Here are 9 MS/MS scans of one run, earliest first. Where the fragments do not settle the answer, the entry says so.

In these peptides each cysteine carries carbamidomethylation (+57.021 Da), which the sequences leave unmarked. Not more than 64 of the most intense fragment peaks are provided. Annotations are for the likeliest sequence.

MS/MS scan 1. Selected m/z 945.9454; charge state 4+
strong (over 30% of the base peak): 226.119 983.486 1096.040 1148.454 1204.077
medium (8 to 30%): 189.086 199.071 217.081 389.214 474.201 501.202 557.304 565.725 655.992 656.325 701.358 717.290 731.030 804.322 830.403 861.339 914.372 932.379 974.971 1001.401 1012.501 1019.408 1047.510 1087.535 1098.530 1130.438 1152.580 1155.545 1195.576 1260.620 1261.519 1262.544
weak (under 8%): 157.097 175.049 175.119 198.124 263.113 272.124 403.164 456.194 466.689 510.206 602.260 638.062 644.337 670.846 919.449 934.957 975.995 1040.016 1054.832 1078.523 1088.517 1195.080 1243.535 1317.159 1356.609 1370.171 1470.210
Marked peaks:
389.21: y4
557.30: y6 +PA
644.34: y7 +S
701.36: y8 +G
830.40: y9 +E
1012.50: y19^2+
1098.53: y21^2+ +GD
1155.55: y22^2+ +N
1204.08: y23^2+ +P
1260.62: y24^2+ +L
1317.16: y25^2+ +L
272.12: b3 +SPS
403.16: b4 +M
474.20: b5 +A
602.26: b6 +Q
717.29: b7 +D
804.32: b8 +S
861.34: b9 +G
932.38: b10 +A
1019.41: b11 +S
1148.45: b12 +E
1195.08: y23-H2O^2+
456.19: b5-H2O
914.37: b10-H2O
1001.40: b11-H2O
1130.44: b12-H2O
1243.54: b13-H2O
1356.61: b14-H2O
157.10: a2
189.09: internal SE-CO
198.12: internal PQ-CO
199.07: internal SE-H2O
217.08: internal SE
226.12: internal PQ
1195.58: y23-H2O^2+ 13C
Putative IDs:
  SPSMAQDSGASELLPNGDLEKRSEPQPEEGSPAGGQK - strong
  PSSMAQDSGASELLPNGDLEKRSEPQPEEGSPAGGQK - very weak
Two adjacent residues could be the other way round.

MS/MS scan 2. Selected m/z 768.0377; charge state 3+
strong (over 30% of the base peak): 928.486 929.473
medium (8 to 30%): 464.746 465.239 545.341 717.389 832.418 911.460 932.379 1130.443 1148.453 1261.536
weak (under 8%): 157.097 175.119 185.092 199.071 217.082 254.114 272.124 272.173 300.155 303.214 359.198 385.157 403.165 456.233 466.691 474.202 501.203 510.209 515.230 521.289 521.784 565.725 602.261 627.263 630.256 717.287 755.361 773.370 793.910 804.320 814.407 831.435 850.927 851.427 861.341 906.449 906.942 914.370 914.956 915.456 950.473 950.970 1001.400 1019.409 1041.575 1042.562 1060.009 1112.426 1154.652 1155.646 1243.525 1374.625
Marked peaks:
175.12: y1 +R
303.21: y2 +K
545.34: y4 +LE
717.39: y6 +GD
359.20: y6^2+
831.44: y7 +N
928.49: y8 +P
464.75: y8^2+
1041.58: y9 +L
521.29: y9^2+
1154.65: y10 +L
850.93: y16^2+
914.96: y17^2+ +Q
950.47: y18^2+ +A
185.09: b2 +SP
272.12: b3 +S
403.17: b4 +M
474.20: b5 +A
602.26: b6 +Q
717.29: b7 +D
804.32: b8 +S
861.34: b9 +G
932.38: b10 +A
1019.41: b11 +S
1148.45: b12 +E
1261.54: b13 +L
1374.63: b14 +L
814.41: y7-NH3
911.46: y8-NH3
456.23: y8-NH3^2+
906.45: y17-NH3^2+
254.11: b3-H2O
385.16: b4-H2O
914.37: b10-H2O
1001.40: b11-H2O
1130.44: b12-H2O
1243.53: b13-H2O
157.10: a2
199.07: internal SE-H2O
217.08: internal SE
515.23: internal PSMAQ
630.26: internal PSMAQD
851.43: y16^2+ 13C
915.46: y17^2+ 13C
950.97: y18^2+ 13C
Putative IDs:
  SPSMAQDSGASELLPNGDLEKR - strong
  PSSMAQDSGASELLPNGDLEKR - very weak
Two adjacent residues could be the other way round.

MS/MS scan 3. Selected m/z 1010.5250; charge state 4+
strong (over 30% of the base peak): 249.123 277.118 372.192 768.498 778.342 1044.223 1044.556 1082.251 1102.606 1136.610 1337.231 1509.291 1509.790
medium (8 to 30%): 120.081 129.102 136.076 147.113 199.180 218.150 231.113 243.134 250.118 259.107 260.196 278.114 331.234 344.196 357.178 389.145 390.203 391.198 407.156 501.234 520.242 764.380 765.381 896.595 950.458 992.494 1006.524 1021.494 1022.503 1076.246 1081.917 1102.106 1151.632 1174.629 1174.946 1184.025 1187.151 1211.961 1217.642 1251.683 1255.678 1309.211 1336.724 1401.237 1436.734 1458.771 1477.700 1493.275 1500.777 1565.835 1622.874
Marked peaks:
147.11: y1 +K
218.15: y2 +A
331.23: y3 +L
1102.11: y20^2+
1151.63: y21^2+ +V
1187.15: y22^2+ +A
1251.68: y23^2+ +E
1336.72: y25^2+ +GL
1401.24: y26^2+ +E
1458.77: y27^2+ +D
1509.29: y28^2+ +T
1006.52: y28^3+
1565.84: y29^2+ +L
1044.22: y29^3+
1081.92: y30^3+ +L
277.12: b2 +EF
390.20: b3 +L
1022.50: b8
129.10: y1-H2O
950.46: y8-H2O
1500.78: y28-NH3^2+
259.11: b2-H2O
372.19: b3-H2O
501.23: b4-H2O
778.34: b6-H2O
249.12: a2
243.13: internal LE
250.12: internal NY-CO
278.11: internal NY
357.18: internal LEN
389.15: internal ENY-H2O
391.20: internal NYL
407.16: internal ENY
520.24: internal LENY
120.08: immonium F
136.08: immonium Y
1044.56: y29^3+ 13C
1082.25: y30^3+ 13C
1102.61: y20^2+ 13C
1337.23: y25^2+ 13C
1509.79: y28^2+ 13C
Putative IDs:
  EFLENYLLTDEGLEAVNKDKPLGAVALKSYEEELAK - strong

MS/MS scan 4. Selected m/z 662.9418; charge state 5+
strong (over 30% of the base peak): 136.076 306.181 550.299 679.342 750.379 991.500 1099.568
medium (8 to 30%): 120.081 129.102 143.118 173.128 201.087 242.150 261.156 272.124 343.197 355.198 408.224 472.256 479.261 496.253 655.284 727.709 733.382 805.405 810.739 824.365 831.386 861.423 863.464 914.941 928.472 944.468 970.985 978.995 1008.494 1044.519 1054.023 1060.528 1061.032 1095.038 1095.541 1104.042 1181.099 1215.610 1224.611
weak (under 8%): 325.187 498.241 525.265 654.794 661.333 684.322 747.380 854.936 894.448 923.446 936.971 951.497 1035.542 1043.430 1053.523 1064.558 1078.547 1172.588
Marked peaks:
261.16: y2 +NK
408.22: y3 +F
479.26: y4 +A
550.30: y5 +A
679.34: y6 +E
750.38: y7 +A
863.46: y8 +I
242.15: b3 +AGL
343.20: b4 +T
1099.57: b20^2+
733.38: b20^3+
1181.10: b21^2+ +Y
1224.61: b22^2+ +S
129.10: y1-H2O
661.33: y6-H2O
1095.54: y10-H2O
325.19: b4-H2O
472.26: b5-H2O
1172.59: b21-NH3^2+
1215.61: b22-H2O^2+
201.09: internal AE
272.12: internal AEA
120.08: immonium F
136.08: immonium Y
Putative IDs:
  AGLTFLVDLIKNKHMNADTDYSIAEAAFNK - strong

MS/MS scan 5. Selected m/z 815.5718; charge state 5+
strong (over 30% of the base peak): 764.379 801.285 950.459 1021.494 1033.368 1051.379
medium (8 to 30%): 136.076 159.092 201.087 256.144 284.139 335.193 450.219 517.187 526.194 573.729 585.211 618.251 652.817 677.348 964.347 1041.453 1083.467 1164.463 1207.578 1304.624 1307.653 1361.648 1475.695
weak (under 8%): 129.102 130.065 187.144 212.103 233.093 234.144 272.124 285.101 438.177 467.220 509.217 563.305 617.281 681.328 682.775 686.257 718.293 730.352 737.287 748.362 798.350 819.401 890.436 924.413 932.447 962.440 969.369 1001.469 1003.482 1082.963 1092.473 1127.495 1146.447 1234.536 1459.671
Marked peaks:
234.14: y2 +SK
335.19: y3 +T
450.22: y4 +D
563.31: y5 +I
677.35: y6 +N
764.38: y7 +S
950.46: y8 +W
1021.49: y9 +A
1207.58: y10 +W
1304.62: y11 +P
652.82: y11^2+
1361.65: y12 +G
681.33: y12^2+
1475.70: y13 +N
285.10: b2 +HM[Oxidation]
585.21: b5 +NAD
686.26: b6 +T
801.29: b7 +D
964.35: b8 +Y
1051.38: b9 +S
526.19: b9^2+
1164.46: b10 +I
618.25: b11^2+ +A
682.78: b12^2+ +E
718.29: b13^2+ +A
1041.45: b19^2+
1127.50: b21^2+ +TA
129.10: y1-H2O
932.45: y8-H2O
467.22: y8-NH3^2+
1003.48: y9-H2O
737.29: b7-CH4SO
1033.37: b9-H2O
517.19: b9-H2O^2+
1146.45: b10-H2O
573.73: b10-H2O^2+
1082.96: b20-H2O^2+
1083.47: b20-NH3^2+
1234.54: b23-H2O^2+
201.09: internal AE
256.14: internal PW-CO
272.12: internal AEA
284.14: internal PW
136.08: immonium Y
Putative IDs:
  HM[Oxidation]NADTDYSIAEAAFNKGETAMTINGPWAWSNIDTSK - very strong

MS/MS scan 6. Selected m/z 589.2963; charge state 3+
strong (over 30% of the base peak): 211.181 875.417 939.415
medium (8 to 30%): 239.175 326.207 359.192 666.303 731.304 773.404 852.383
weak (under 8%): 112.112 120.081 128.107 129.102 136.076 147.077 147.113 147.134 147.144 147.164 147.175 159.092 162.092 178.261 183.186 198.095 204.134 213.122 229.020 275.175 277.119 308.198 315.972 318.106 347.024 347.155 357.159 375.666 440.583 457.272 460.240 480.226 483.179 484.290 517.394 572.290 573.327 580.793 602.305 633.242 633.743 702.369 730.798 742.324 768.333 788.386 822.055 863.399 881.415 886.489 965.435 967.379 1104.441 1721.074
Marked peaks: nothing assigned
Putative IDs: unknown

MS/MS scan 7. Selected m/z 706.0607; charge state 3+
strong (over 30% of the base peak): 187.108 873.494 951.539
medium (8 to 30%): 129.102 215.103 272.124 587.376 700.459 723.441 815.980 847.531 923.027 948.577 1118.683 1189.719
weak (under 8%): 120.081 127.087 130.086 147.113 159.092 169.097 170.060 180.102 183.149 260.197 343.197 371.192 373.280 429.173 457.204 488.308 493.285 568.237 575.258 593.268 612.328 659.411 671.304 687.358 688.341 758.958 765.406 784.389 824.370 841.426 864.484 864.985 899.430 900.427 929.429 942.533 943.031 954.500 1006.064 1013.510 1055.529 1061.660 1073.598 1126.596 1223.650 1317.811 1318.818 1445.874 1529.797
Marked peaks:
147.11: y1 +K
260.20: y2 +I
373.28: y3 +L
488.31: y4 +D
587.38: y5 +V
700.46: y6 +L
847.53: y7 +F
948.58: y8 +T
1061.66: y9 +L
1118.68: y10 +G
1189.72: y11 +A
1317.81: y12 +K
659.41: y12^2+
1445.87: y14 +GA
723.44: y14^2+
758.96: y15^2+ +A
815.98: y16^2+ +N
873.49: y17^2+ +D
923.03: y18^2+ +V
951.54: y19^2+ +G
215.10: b2 +DV
272.12: b3 +G
371.19: b4 +V
671.30: b7 +DNA
1529.80: b16
765.41: b16^2+
129.10: y1-H2O
130.09: y1-NH3
864.48: y17-H2O^2+
864.99: y17-NH3^2+
942.53: y19-H2O^2+
943.03: y19-NH3^2+
187.11: a2
343.20: a4
120.08: immonium F
1318.82: y12 13C
Putative IDs:
  DVGVDNAGAKAGLTFLVDLIK - very strong

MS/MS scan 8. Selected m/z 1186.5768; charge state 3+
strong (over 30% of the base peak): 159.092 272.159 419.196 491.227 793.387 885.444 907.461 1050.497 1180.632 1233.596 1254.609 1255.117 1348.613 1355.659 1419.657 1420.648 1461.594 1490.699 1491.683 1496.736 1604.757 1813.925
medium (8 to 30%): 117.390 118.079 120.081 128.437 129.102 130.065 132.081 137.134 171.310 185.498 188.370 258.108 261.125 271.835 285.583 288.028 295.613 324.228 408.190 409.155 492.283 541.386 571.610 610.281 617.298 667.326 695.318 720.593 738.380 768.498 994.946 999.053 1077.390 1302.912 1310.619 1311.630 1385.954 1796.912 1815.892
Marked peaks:
610.28: y5
738.38: y6 +K
885.44: y7 +F
1233.60: y11
617.30: y11^2+
1348.61: y12 +D
1419.66: y13 +A
1490.70: y14 +A
1813.93: y17 +PLI
907.46: y17^2+
1254.61: y22^2+
1496.74: y26^2+
272.16: b3 +SAL
419.20: b4 +M[Oxidation]
793.39: b7 +FNL
1050.50: b9 +QE
1310.62: b11 +PY
129.10: y1-H2O
1796.91: y17-NH3
258.11: internal QE
261.13: internal LM[Oxidation]
324.23: internal PLI
408.19: internal PYF
409.16: internal M[Oxidation]FN
695.32: internal PYFTW
120.08: immonium F
159.09: immonium W
1255.12: y22^2+ 13C
1311.63: b11 13C
1420.65: y13 13C
Putative IDs:
  SALM[Oxidation]FNLQEPYFTWPLIAADGGYAFKYENGK - strong

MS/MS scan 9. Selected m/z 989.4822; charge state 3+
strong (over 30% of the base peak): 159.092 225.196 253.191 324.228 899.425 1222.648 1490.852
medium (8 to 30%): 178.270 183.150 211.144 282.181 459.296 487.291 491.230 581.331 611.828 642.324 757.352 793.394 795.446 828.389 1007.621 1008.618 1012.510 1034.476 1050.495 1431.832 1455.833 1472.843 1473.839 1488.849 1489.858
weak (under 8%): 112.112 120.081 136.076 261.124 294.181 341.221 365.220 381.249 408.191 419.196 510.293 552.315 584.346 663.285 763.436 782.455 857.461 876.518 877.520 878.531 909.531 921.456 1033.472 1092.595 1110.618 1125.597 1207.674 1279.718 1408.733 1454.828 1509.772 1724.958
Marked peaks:
294.18: y2 +FK
365.22: y3 +A
642.32: y6 +GGY
757.35: y7 +D
828.39: y8 +A
899.43: y9 +A
1012.51: y10 +I
1125.60: y11 +L
1222.65: y12 +P
611.83: y12^2+
1408.73: y13 +W
1509.77: y14 +T
419.20: b4
793.39: b7 +FNL
921.46: b8 +Q
1050.50: b9 +E
663.29: b6-NH3
1033.47: b9-NH3
324.23: internal PLI
408.19: internal PYF
581.33: internal PLIAAD
120.08: immonium F
136.08: immonium Y
159.09: immonium W
Putative IDs:
  SALM[Oxidation]FNLQEPYFTWPLIAADGGYAFK - very strong

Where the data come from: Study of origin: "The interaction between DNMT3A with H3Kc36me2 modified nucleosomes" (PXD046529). This one is from Homo sapiens. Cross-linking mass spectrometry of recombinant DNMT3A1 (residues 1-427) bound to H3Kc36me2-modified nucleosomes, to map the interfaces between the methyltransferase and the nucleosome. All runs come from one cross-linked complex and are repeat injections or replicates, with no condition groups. Sample details: material: recombinant DNMT3A1 (1-427) in complex with H3Kc36me2 nucleosomes; treatment: EDC/sulfo-NHS cross-linking; extract: gel bands above DNMT3A1 1-427, tryptic digest. The sample was digested using trypsin. MS used: Orbitrap Fusion Lumos.